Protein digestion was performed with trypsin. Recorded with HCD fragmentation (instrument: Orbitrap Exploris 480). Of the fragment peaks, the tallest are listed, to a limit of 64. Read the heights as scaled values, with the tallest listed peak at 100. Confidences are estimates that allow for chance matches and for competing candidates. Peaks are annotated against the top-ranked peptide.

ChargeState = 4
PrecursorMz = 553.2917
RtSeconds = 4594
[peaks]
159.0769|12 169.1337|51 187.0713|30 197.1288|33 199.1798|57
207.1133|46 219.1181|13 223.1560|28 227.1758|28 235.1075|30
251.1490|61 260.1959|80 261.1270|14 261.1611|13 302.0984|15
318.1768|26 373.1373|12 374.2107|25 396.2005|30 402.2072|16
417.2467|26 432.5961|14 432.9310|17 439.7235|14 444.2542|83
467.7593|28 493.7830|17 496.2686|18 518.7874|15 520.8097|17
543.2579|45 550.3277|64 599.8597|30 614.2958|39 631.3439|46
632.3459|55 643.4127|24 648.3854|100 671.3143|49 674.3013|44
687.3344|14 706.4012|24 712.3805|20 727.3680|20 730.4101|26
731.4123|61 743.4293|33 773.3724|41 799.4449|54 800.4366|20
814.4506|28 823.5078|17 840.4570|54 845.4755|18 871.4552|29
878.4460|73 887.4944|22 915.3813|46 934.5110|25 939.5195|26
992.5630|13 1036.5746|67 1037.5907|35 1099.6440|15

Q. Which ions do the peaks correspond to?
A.
260.1959: y2+
743.4293: y7+
493.7830: y9++
1099.6440: y10+
550.3277: y10++
599.8597: y11++
648.3854: y12++
432.5961: y12+++
251.1490: b2+
543.2579: b4+
614.2958: b5+
671.3143: b6+
915.3813: b8+
396.2005: b3-H2O+
223.1560: a2+
302.0984: int. GED
373.1373: int. AGED
432.9310: y12+++ isotope

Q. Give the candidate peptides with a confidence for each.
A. HLYEAGEDPVLSRPATVDLK 99%
Probably mixed in: VKDTDDVPM[+15.9949]ILVGNK, charge 3, m/z 553.96; its peaks: y3+ 318.1768, y4+ 417.2467, y6+ 643.4127, b6+ 674.3013, y8+ 887.4944